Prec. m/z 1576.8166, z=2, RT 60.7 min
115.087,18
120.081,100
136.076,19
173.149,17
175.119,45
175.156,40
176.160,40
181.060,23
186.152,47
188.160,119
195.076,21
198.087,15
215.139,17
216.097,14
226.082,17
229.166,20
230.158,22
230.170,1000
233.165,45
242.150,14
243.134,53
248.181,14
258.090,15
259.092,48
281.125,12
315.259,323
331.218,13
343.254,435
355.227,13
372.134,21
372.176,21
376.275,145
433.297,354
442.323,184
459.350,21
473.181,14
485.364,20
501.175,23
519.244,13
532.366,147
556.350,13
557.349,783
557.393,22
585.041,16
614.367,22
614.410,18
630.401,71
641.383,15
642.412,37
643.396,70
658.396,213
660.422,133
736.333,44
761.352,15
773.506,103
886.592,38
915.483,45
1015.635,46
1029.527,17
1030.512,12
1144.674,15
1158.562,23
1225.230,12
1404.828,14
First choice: [+229.1629]-IVDTPC[+57.0215]NEM[+15.9949]NTDIFLEEIIQVGK[+229.1629] (confidence 0.99)
Modifications: a TMT 6/10/11-plex tag on the N-terminus, carbamidomethylation on C6, oxidation on M9 and a TMT 6/10/11-plex tag on K23
Chemical formula: C132[13C]8H228N30[15N]2O45S2
Calculated mass: 3151.6187 Da
Intensity explained: 85%
Protein match: Probable aminopeptidase NPEPL1 (Npepl1, Q6NSR8)
Protein positions: 184-206
Measured neutral mass: 3151.619 Da
Fragment matches:
| m/z | ion |
|---|---|
| 230.170 | cleaved tag |
| 557.349 | b3 |
| 343.254 | b1 |
| 433.297 | y2 |
| 315.259 | a1 |
| 658.396 | b4 |
| 442.323 | b2 |
| 532.366 | y3 |
| 376.275 | y1 |
| 660.422 | y4 |
| 773.506 | y5 |
| 120.081 | immonium F |
| 630.401 | a4 |
| 643.396 | y4-NH3 |
| 243.134 | int. LE |
| 259.092 | int. EE |
| 1015.635 | y7 |
| 915.483 | b6 |
| 886.592 | y6 |
| 642.412 | y4-H2O |
| 501.175 | int. PC[+57.0215]NE |
| 1158.562 | b8 |
| 372.134 | int. PC[+57.0215]N |
| 372.176 | int. LEE |
| 1029.527 | b7 |
| 215.139 | int. LE-CO |
| 1144.674 | y8 |
| 258.090 | int. PC[+57.0215] |
| 198.087 | int. NT-H2O |
| 242.150 | int. IQ |
| 1404.828 | y10 |
| 216.097 | int. NT |
| 473.181 | int. TPC[+57.0215]N |
| 519.244 | int. FLEE |

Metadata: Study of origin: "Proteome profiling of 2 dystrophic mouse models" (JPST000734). In terms of species, the sample is from Mus musculus. Conditions of this sample: strain: C57BL/6 background; material: tibialis anterior muscle; health: mixed: healthy and Duchenne muscular dystrophy models; time: 16 weeks of age; multiplexed genotypes: wild type, mdx, mdx52 (3 mice each); fraction: IEF fraction 08. The peptides result from digestion with trypsin. Instrument: Q Exactive, HCD.